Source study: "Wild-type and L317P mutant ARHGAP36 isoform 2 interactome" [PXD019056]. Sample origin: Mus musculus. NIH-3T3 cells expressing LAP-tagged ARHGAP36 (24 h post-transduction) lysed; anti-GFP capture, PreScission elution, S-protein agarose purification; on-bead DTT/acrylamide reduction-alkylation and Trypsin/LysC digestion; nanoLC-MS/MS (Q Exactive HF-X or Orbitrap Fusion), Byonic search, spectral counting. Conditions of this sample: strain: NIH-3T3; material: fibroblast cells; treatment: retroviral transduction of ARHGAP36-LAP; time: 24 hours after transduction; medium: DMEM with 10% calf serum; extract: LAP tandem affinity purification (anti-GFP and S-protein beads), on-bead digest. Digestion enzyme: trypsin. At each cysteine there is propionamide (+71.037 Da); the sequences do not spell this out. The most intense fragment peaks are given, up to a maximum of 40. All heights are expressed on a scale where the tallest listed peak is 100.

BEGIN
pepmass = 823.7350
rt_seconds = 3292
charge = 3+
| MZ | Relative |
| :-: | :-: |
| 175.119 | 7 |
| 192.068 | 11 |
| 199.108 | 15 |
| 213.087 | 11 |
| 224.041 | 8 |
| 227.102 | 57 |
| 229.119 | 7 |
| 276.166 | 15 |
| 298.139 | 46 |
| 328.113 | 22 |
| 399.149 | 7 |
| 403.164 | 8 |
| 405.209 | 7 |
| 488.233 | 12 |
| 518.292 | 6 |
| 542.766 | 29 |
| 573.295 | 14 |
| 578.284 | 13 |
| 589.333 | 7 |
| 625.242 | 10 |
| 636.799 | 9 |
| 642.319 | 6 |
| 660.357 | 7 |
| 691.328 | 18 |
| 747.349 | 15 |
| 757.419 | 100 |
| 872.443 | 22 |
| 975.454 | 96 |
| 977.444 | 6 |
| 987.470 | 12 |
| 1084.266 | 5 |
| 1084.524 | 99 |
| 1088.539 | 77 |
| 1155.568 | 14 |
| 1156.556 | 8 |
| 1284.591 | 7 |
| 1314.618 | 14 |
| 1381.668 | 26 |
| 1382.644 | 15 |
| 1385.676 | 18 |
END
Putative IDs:
- SRSELCLDLPEAPDDPAALETR - 99%
Chemical formula: C103H169N29O39S
Calculated monoisotopic mass: 2468.1853 Da
Precursor mass error: -0.9 ppm
Intensity explained: 92%
Cleavages seen: 16 of 21
Species: Mus musculus
Marked peaks: 175.12 y1; 199.11 int(PE-CO); 213.09 int(PD); 227.10 int(PE); 229.12 int(LD); 276.17 y2; 298.14 int(PEA); 328.11 int(PDD); 399.15 int(APDD); 403.16 int(CLD); 405.21 y3; 488.23 b8^2; 518.29 y4; 542.77 y10^2; 573.30 b5; 578.28 y11^2; 589.33 y5; 625.24 int(PEAPDD); 660.36 y6; 691.33 y13^2; 747.35 b6; 757.42 y7; 872.44 y8; 975.45 b8; 987.47 y9; 1084.52 y10; 1088.54 b9; 1155.57 y11; 1284.59 y12; 1314.62 b11; 1381.67 y13; 1385.68 b12